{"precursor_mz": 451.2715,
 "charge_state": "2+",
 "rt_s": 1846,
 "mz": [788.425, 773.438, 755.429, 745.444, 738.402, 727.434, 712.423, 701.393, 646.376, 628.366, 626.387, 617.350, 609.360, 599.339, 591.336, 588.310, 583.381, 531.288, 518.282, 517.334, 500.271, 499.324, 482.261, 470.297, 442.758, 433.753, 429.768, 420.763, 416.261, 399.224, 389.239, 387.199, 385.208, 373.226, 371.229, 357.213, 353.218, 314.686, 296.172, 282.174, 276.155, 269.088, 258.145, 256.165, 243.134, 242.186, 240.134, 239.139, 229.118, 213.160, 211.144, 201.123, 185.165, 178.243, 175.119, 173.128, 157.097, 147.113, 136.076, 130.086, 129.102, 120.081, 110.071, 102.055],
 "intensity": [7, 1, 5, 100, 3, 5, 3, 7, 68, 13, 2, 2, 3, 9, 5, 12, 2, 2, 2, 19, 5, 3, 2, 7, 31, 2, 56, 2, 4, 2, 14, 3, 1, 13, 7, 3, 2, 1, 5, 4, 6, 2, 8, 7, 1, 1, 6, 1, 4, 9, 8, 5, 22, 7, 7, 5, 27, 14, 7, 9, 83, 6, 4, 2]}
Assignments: imm E = 102.055, a1 = 129.102, y1-NH3 = 130.086, y1 = 147.113, b1 = 157.097, VE-CO internal = 201.123, VE internal = 229.118, KL internal = 242.186, LE internal = 243.134, b2 = 256.165, y2-H2O = 258.145, y2 = 276.155, y5-H2O²⁺ = 314.686, a3 = 357.213, y3-H2O = 371.229, y6²⁺ = 373.226, b3 = 385.208, y3 = 389.239, precursor-NH3²⁺ = 442.758, VEKL internal = 470.297, y4-H2O = 499.324, EKLE internal = 500.271, y4 = 517.334, b5-NH3 = 609.360, b5 = 626.387, y5-H2O = 628.366, y5 = 646.376, y6-H2O = 727.434, b6-NH3 = 738.402, y6 = 745.444, b6 = 755.429
Proposed peptide: [Carbamyl]-IVEKLEK, highly likely, 85%
Modifications: carbamylation on the N-terminus; Intensity explained: 69%; Bonds covered: 6 of 6; Observed mass: 900.528 Da

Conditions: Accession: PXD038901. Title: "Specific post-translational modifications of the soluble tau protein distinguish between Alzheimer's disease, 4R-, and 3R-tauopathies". Taxonomy: Homo sapiens. Conditions of this sample: material: post mortem brain cortex. Cleavage enzyme: trypsin. Instrument: Orbitrap Fusion Lumos, HCD.